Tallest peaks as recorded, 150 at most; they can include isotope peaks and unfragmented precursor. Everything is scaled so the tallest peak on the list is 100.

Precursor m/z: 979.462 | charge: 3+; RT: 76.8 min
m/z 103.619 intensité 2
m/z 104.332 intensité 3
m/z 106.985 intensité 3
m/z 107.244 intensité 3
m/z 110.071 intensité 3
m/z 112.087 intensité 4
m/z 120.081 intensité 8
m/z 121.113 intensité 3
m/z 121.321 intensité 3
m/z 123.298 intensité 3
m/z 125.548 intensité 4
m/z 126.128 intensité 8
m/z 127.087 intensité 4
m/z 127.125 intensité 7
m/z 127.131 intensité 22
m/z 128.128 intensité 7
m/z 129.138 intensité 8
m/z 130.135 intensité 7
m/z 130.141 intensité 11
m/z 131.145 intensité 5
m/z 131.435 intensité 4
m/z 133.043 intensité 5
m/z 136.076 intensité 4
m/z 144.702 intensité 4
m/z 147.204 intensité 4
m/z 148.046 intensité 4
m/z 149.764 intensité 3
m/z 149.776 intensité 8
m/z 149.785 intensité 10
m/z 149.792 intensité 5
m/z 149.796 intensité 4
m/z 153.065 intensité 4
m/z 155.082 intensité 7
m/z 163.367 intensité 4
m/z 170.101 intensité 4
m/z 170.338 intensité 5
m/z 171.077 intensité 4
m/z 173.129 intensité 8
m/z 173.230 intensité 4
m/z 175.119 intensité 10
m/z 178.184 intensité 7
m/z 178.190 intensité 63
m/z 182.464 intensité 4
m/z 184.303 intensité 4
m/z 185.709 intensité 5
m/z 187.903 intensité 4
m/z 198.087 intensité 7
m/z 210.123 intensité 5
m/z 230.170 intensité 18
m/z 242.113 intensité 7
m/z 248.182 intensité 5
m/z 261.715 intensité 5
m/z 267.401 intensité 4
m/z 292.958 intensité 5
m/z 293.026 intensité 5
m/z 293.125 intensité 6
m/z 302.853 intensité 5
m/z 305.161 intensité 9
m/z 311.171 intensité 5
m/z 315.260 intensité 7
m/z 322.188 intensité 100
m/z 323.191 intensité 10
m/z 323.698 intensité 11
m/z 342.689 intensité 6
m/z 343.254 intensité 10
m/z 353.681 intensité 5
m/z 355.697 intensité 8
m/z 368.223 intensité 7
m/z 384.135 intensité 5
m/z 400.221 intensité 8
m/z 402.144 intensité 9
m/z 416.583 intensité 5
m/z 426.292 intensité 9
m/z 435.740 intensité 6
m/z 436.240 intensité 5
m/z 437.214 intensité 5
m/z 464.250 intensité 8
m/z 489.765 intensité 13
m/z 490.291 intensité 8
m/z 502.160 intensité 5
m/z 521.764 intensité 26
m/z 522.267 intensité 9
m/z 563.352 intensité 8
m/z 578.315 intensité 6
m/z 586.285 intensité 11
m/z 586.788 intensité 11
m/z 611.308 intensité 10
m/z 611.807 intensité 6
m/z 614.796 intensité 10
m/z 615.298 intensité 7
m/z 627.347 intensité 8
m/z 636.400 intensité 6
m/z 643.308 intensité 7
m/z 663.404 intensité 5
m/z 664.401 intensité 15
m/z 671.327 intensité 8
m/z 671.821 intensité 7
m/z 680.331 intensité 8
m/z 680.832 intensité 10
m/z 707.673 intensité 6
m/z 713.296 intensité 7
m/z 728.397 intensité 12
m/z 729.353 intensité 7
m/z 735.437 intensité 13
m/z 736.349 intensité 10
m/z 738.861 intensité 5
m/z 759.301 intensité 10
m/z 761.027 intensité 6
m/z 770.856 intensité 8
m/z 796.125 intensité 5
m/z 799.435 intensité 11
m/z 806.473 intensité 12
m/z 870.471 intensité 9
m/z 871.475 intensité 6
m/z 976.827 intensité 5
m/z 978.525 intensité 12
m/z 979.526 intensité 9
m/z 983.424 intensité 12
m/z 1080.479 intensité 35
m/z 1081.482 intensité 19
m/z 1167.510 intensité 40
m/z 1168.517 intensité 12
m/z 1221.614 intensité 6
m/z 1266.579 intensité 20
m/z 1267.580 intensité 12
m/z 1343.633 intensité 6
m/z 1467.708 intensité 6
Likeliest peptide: (tmt)-LM(ox)HTAAGDEGGGQSLVSPGSC(cam)LEDFR
How sure: firm
Modifications: a TMT 6/10/11-plex tag on the N-terminus, oxidation on M2 and carbamidomethylation on C21
Elemental formula: C119[13C]4H195N34[15N]O44S2
Calculated mass: 2935.3643 Da
Share of listed intensity explained: 61%
Cleavages seen: 18 of 25
Protein match: Collagen alpha-2(IV) chain (COL4A2, P08572)
Location: 1626-1651
Species: Homo sapiens
Observed mass: 2935.364 Da
Order not shown by the fragments: G12-L15, G19-E23
Assigned peaks: 175.119 = y_1 | 322.188 = y_2 | 437.214 = y_3 | 983.424 = y_8 | 1080.479 = y_9 | 1167.510 = y_10 | 1266.579 = y_11 | 343.254 = b_1 | 490.291 = b_2 | 627.347 = b_3 | 728.397 = b_4 | 799.435 = b_5 | 400.221 = b_5++ | 870.471 = b_6 | 435.740 = b_6++ | 464.250 = b_7++ | 521.764 = b_8++ | 586.285 = b_9++ | 614.796 = b_10++ | 643.308 = b_11++ | 305.161 = y_2-NH3 | 426.292 = b_2-CH4SO | 563.352 = b_3-CH4SO | 664.401 = b_4-CH4SO | 355.697 = b_4-H2O++ | 735.437 = b_5-CH4SO | 806.473 = b_6-CH4SO | 978.525 = b_8-CH4SO | 1221.614 = b_11-CH4SO | 770.856 = b_14-NH3++ | 315.260 = a_1 | 127.087 = PG-CO internal | 155.082 = PG internal | 242.113 = SPG internal | 402.144 = PGSC(cam) internal | 110.071 = immonium H | 112.087 = immonium R-NH3 | 120.081 = immonium F | 133.043 = immonium C(cam) | 230.170 = cleaved tag | 126.128 = reporter ion | 127.125 = reporter ion | 127.131 = reporter ion | 128.128 = reporter ion | 129.138 = reporter ion | 130.135 = reporter ion | 130.141 = reporter ion | 131.145 = reporter ion | 323.191 = y_2 isotope | 436.240 = b_6++ isotope | 522.267 = b_8++ isotope | 586.788 = b_9++ isotope | 615.298 = b_10++ isotope | 871.475 = b_6 isotope | 979.526 = b_8-CH4SO isotope | 1081.482 = y_9 isotope | 1168.517 = y_10 isotope | 1267.580 = y_11 isotope

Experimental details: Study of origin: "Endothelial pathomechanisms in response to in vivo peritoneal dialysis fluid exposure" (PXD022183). Source organism: Homo sapiens. Protease: trypsin. Spectra were recorded on Q Exactive using HCD fragmentation.